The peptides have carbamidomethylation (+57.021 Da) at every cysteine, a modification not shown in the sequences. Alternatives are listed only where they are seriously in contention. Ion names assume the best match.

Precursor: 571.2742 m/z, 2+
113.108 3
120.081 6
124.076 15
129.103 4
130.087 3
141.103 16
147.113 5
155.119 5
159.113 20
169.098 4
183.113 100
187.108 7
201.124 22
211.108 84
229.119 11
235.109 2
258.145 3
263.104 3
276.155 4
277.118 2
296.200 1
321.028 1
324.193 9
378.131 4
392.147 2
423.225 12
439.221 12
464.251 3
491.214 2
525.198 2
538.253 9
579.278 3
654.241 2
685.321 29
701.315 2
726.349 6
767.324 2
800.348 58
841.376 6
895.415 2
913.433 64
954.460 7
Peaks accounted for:
- 147.113: y1
- 276.155: y2
- 423.225: y3
- 538.253: y4
- 685.321: y5
- 800.348: y6
- 913.433: y7
- 229.119: b2
- 129.103: y1-H2O
- 130.087: y1-NH3
- 258.145: y2-H2O
- 895.415: y7-H2O
- 211.108: b2-H2O
- 324.193: b3-H2O
- 439.221: b4-H2O
- 701.315: b6-H2O
- 201.124: a2
- 235.109: int(DF-CO)
- 263.104: int(DF)
- 277.118: int(FE)
- 378.131: int(DFD)
- 392.147: int(DFE)
- 491.214: int(LDFD)
- 525.198: int(DFDF)
- 120.081: immonium F
Candidates: {"(ac)-SVLDFDFEK": "confident"}
Theoretical neutral mass: 1140.5339 Da
Bond coverage: 7 of 8
Organism: Homo sapiens
Residues whose order the peaks leave open: S1-V2

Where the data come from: Taxon: Homo sapiens. Proteins were subjected to digestion with trypsin. Dissociation method: HCD.